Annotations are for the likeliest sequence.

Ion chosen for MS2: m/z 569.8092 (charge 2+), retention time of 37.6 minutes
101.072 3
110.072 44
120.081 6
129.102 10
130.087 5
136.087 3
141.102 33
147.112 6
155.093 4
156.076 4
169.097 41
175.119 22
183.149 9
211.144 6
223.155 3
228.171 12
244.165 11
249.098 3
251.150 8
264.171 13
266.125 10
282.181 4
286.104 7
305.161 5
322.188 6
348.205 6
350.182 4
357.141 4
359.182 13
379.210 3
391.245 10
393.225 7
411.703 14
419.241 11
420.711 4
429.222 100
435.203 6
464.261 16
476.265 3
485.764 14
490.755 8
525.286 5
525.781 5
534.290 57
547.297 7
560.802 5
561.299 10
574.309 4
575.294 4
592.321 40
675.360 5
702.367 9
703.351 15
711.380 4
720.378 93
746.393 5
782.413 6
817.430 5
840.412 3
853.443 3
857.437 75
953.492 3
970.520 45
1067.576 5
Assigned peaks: 175.119: y1 +R, 322.188: y2 +F, 393.225: y3 +A, 464.261: y4 +A, 592.321: y5 +Q, 720.378: y6 +Q, 857.437: y7 +H, 429.222: y7++, 970.520: y8 +L, 485.764: y8++, 1067.576: y9 +P, 534.290: y9++, 169.097: b2 +AP, 282.181: b3 +L, 419.241: b4 +H, 547.297: b5 +Q, 675.360: b6 +Q, 746.393: b7 +A, 817.430: b8 +A, 305.161: y2-NH3, 575.294: y5-NH3, 703.351: y6-NH3, 840.412: y7-NH3, 420.711: y7-NH3++, 953.492: y8-NH3, 525.781: y9-NH3++, 264.171: b3-H2O, 141.102: a2, 391.245: a4, 560.802: parent-H2O++, 561.299: parent-NH3++, 183.149: internal PL-CO, 211.144: internal PL, 223.155: internal LH-CO, 251.150: internal LH, 266.125: internal HQ, 348.205: internal PLH, 379.210: internal LHQ, 476.265: internal PLHQ, 101.072: immonium Q, 110.072: immonium H, 120.081: immonium F
Candidate: APLHQQAAFR
Confidence: confident
Other contenders: none
Mods: none; Elemental formula: C51H79N17O13; Calculated mass: 1137.6043 Da; Protein: Amino acid transporter heavy chain SLC3A1 (Slc3a1, Q91WV7); Protein positions: 654-663; Protein's organism: Mus musculus; Observed mass: 1137.604 Da; Residues whose order the peaks leave open: none

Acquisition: The sample originates from Mus musculus. Experimental condition: genotype: wild type; material: kidney; extract: integral membrane fraction (carbonate-extracted); time: adult. The proteins had been digested by trypsin.